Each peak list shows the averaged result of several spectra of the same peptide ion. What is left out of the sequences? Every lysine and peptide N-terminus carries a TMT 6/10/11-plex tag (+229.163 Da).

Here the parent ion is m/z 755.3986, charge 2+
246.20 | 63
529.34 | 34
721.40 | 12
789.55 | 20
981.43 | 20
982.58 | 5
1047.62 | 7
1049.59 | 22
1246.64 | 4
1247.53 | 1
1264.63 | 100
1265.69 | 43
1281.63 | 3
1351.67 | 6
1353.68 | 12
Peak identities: {"246.20": "y2 +AR", "721.40": "y7", "981.43": "y9 +IF", "529.34": "b2 +IW", "789.55": "b4 +IF", "1264.63": "b9", "1246.64": "b9-H2O", "982.58": "y9 iso1", "1247.53": "b9-H2O iso1", "1265.69": "b9 iso1"}
Best match: IWIFSGDTDAR - 90%
Share of listed intensity explained: 86%
Residues the ladder does not order: I1-W2, I3-F4, S5-D9, A10-R11

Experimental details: The sample derives from Zea mays. Peptide fragmentation: CID. Fragment masses are of low resolution, good to about 0.5 m/z.